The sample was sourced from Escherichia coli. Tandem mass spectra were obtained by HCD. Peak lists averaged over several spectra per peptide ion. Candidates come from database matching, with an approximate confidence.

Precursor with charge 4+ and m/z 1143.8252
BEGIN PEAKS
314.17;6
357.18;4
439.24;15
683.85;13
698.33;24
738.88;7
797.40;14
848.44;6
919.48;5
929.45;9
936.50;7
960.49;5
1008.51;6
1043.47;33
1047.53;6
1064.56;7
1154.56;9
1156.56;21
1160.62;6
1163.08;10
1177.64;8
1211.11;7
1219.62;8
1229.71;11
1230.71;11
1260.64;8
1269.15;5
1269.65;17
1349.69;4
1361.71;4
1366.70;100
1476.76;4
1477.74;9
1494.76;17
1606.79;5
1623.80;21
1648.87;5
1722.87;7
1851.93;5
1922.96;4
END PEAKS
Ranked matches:
* QALKNYFAQLNGQDVNDLYELVLAEVEQPLLDMVMQYTR: 0.99
Modifications: none
Monoisotopic mass: 4571.2716 Da
Protein match: DNA-binding protein Fis (fis, P0A6R3)
Protein positions: 33-71
Organism: Escherichia coli
Order not shown by the fragments: Q1-A8, N11-Q13, D14-D17, L18-E20, D32-M33, M35-Q36, Y37-R39
Explained peaks:
BEGIN PEAKS
314.17;6 = internal LAE
357.18;4 = internal VEQ
439.24;15 = y3
683.85;13 = y11++
698.33;24 = y5
738.88;7 = b13++
797.40;14 = y6
848.44;6 = b7-NH3
919.48;5 = b8-NH3
929.45;9 = n/a
936.50;7 = b8
960.49;5 = b17++
1008.51;6 = b18-NH3++
1043.47;33 = y8
1047.53;6 = b9-NH3
1064.56;7 = b9
1154.56;9 = b20-NH3++
1156.56;21 = y9
1160.62;6 = b10-NH3
1163.08;10 = b20++
1177.64;8 = b10
1211.11;7 = b21-NH3++
1219.62;8 = b21++
1229.71;11 = n/a
1230.71;11 = n/a
1260.64;8 = b22-NH3++
1269.15;5 = b22++
1269.65;17 = y10
1349.69;4 = y11-NH3
1361.71;4 = n/a
1366.70;100 = y11
1476.76;4 = b13
1477.74;9 = y12-NH3
1494.76;17 = y12
1606.79;5 = y13-NH3
1623.80;21 = y13
1648.87;5 = n/a
1722.87;7 = y14
1851.93;5 = y15
1922.96;4 = y16
END PEAKS